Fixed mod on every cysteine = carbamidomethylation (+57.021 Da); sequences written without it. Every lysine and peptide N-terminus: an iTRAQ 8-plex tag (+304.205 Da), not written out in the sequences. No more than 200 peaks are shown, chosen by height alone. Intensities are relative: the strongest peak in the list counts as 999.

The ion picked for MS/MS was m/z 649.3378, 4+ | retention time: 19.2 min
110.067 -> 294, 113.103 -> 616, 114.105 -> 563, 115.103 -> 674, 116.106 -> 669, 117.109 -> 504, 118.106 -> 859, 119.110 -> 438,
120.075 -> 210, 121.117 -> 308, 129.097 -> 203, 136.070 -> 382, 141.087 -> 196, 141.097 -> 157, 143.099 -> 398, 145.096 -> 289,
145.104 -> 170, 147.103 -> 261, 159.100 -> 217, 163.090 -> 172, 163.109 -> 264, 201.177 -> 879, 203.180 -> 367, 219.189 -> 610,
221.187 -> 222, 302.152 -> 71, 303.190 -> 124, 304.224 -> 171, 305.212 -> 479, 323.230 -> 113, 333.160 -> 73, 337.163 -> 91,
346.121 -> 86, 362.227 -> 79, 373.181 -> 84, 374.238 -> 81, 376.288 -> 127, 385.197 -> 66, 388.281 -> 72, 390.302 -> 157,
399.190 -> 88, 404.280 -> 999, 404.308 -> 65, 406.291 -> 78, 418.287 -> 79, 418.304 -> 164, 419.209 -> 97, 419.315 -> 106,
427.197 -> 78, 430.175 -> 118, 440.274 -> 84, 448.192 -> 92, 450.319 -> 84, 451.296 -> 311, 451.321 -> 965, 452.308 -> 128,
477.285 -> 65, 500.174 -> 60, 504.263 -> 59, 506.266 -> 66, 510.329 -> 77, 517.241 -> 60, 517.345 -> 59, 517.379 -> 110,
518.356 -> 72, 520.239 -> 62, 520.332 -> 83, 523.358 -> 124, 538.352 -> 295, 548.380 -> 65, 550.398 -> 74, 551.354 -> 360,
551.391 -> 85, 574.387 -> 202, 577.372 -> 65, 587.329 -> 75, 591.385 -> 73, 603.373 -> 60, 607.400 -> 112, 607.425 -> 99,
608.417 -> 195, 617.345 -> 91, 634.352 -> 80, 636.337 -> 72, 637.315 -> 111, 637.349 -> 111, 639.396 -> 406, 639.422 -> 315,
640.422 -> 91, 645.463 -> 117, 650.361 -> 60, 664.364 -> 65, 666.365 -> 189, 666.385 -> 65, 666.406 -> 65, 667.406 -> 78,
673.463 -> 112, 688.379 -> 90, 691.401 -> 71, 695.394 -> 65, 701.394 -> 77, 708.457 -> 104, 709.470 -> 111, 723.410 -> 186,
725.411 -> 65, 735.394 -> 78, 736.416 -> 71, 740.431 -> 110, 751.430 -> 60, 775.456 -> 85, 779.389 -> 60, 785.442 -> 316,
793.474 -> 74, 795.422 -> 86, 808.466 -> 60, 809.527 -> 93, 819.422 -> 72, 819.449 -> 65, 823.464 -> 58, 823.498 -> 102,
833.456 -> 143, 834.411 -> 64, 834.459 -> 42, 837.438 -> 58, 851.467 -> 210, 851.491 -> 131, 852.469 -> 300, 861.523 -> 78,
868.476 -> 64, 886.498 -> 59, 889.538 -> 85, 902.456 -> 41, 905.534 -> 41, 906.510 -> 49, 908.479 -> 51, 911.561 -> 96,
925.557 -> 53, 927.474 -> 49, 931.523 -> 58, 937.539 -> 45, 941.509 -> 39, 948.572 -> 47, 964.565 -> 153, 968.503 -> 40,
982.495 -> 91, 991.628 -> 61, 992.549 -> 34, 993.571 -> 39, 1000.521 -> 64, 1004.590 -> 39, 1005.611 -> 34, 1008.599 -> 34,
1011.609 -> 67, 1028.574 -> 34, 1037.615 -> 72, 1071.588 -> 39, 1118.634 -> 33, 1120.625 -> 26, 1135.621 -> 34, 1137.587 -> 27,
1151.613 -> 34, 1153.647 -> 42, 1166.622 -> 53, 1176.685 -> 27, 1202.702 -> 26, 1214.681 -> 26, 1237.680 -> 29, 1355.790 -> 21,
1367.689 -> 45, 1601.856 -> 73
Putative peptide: VFN[Deamidated]GQISDSNTDADSVTSK (confidence 85%); anything else (confidence 15%)
Modified residues: deamidation on N3
Chemical formula: C95[13C]14H176N28[15N]2O42
Precursor error: +9.7 ppm
Neutral mass: 2593.322 Da
Residues the ladder does not order: I6-D8, S9-N10, T11-V16
Annotated peaks: 404.280 -> b1; 451.321 -> y1; 118.106 -> reporter ion; 115.103 -> reporter ion; 116.106 -> reporter ion; 113.103 -> reporter ion; 114.105 -> reporter ion; 117.109 -> reporter ion; 305.212 -> cleaved tag; 119.110 -> reporter ion; 639.396 -> y3; 551.354 -> b2; 121.117 -> reporter ion; 538.352 -> y2; 851.467 -> b5; 666.365 -> b3; 723.410 -> b4; 833.456 -> b5-H2O; 376.288 -> a1; 523.358 -> a2; 520.332 -> y2-H2O; 808.466 -> y5-NH3; 823.464 -> a5; 1166.622 -> b8; 927.474 -> y15-H2O²⁺; 1367.689 -> b10; 834.459 -> b5-H2O isotope; 993.571 -> y7-H2O

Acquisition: The sample analysed here came from Arachis hypogaea. Recorded for this sample: run type: fraction series; material: shell; extract: high-pH reversed-phase peptide fraction; itraq channels: mixed treatment conditions. Proteolytic enzyme: trypsin. The data come from TripleTOF 5600.